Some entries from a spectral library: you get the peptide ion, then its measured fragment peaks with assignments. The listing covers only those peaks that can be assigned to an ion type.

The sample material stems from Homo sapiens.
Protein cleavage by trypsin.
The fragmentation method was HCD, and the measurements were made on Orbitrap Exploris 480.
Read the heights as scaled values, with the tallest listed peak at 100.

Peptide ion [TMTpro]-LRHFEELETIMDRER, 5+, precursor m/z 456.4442
110.071 100 Imm-H
112.087 6 Imm-R-NH3
120.081 41 Imm-F
175.119 16 y1
230.635 17 y3++
287.704 8 b2++
305.215 12 tag ion
347.720 5 b3-NH3++
353.669 8 y5++
356.233 18 b3++
410.211 9 y6++
418.299 12 b1
429.767 9 b4++
443.236 5 y3-NH3
460.735 24 y7++
494.288 18 b5++
516.251 11 y8-H2O++
525.256 13 y8++
558.264 10 y4-NH3
558.810 26 b6++
574.399 7 b2
689.304 21 y5-NH3
711.458 4 b3
Confidence: 0.99

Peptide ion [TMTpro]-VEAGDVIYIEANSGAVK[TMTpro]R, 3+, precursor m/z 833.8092
112.087 14 Imm-R-NH3
136.076 85 Imm-Y
158.093 11 y1-NH3
175.119 100 y1
244.093 12 int AGD
305.215 87 tag ion
373.136 10 int EAGD
376.288 18 a1
404.283 28 b1
505.331 13 a2
533.326 25 b2
604.359 10 b3
776.411 66 b5
875.480 58 b6
921.580 19 y6
988.564 24 b7
1035.625 13 y7
1106.661 13 y8
1151.627 9 b8
1235.706 26 y9
1348.791 21 y10
1511.850 28 y11
Confidence: 0.99